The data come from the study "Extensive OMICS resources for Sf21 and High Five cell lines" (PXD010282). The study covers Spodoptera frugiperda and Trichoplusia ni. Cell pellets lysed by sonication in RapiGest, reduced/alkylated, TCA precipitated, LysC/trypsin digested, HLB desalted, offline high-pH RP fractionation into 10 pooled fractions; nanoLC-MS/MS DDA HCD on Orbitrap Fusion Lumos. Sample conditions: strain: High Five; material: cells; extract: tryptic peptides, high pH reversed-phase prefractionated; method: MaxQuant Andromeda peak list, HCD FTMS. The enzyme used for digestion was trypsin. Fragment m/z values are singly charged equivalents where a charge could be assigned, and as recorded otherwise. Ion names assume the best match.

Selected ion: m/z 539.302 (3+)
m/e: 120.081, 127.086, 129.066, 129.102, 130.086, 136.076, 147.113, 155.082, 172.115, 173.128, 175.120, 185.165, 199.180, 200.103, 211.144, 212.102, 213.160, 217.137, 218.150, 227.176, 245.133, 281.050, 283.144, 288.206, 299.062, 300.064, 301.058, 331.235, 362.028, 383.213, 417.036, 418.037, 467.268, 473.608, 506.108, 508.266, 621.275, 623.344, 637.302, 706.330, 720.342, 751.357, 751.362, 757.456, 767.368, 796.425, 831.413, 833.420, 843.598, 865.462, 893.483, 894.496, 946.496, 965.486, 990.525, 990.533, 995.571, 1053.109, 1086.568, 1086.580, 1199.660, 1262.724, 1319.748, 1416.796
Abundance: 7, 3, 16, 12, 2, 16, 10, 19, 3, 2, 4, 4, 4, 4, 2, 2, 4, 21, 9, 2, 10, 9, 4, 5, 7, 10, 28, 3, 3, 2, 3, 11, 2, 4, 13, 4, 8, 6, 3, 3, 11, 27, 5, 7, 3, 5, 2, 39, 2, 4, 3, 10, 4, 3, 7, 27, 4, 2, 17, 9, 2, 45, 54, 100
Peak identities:
147.113  y_1 +K
218.150  y_2 +A
331.235  y_3 +I
757.456  y_8
995.571  y_10 +TH
1262.724  y_13 +PGL
1319.748  y_14 +G
1416.796  y_15 +P
129.066  b_2 +GA
200.103  b_3 +A
129.102  y_1-H2O
130.086  y_1-NH3
212.102  internal GPG
Proposed sequence: GAAPGPGLTHGNIAAIAK
Assignment confidence: 99%
Theoretical neutral mass: 1614.8842 Da; Intensity explained: 40%; Cleavages seen: 9 of 17; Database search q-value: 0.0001; Protein's organism: Trichoplusia ni; Measured neutral mass: 1614.884 Da